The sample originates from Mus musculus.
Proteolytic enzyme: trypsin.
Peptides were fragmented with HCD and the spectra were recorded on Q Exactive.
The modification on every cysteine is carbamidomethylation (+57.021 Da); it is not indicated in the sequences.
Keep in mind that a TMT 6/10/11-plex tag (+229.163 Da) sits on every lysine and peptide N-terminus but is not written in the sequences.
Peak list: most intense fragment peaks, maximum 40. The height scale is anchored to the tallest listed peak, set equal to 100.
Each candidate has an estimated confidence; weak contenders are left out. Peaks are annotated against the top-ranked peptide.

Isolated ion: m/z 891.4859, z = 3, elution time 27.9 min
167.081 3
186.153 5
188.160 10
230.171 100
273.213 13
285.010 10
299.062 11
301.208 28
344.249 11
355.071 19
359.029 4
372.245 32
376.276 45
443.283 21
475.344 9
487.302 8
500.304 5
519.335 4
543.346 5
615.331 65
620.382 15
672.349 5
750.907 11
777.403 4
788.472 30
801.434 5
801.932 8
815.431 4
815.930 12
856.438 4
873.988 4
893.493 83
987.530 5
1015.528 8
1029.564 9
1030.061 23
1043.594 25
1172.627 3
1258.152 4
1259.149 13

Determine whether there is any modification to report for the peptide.
Yes. What should be reported: methylation on E20.

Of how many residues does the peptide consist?
It contains 21 residues.

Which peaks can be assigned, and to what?
230.171	whole tag
615.331	b5
376.276	y1
372.245	b2
788.472	y5
301.208	b1
1043.594	y8
443.283	b3
620.382	y3
273.213	a1
344.249	a2
750.907	b12++
1029.564	y16++
500.304	b4
672.349	b6
815.431	b13++
856.438	b8
519.335	y2
1172.627	y9

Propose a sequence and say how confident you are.
AAAGDGPSASEKEPSAPATE(+14.02)K, 0.90